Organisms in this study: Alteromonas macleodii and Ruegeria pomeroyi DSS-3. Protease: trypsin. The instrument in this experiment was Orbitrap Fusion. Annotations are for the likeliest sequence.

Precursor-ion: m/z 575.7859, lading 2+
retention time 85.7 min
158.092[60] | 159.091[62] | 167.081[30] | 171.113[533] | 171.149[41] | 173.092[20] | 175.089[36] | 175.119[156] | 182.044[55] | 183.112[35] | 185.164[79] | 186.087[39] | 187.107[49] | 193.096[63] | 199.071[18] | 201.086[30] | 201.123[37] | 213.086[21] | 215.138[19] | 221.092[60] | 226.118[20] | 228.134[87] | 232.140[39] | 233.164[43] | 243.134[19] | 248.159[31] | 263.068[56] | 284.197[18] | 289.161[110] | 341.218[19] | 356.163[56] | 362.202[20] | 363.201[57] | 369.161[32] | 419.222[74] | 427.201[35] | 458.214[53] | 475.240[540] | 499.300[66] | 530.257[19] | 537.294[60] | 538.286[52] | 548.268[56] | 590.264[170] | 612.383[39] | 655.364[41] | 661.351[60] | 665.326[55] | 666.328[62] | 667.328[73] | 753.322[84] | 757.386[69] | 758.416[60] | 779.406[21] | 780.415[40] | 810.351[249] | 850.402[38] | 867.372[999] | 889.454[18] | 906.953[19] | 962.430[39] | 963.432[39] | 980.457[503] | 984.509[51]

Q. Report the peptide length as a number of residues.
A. Its length is 11 residues.

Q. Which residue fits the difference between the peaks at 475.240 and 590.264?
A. The step is 115.024; aspartate (D) has residue mass 115.027 and matches it.

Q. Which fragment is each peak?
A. 175.119 y1; 232.140 y2; 289.161 y3; 475.240 y4; 590.264 y5; 810.351 y7; 867.372 y8; 980.457 y9; 171.113 b2; 284.197 b3; 341.218 b4; 158.092 y1-NH3; 458.214 y4-NH3; 963.432 y9-NH3; 193.096 int. GY-CO; 221.092 int. GY; 228.134 int. LGG; 159.091 imm W

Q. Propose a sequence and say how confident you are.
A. AVLGGYDWGGR - 0.99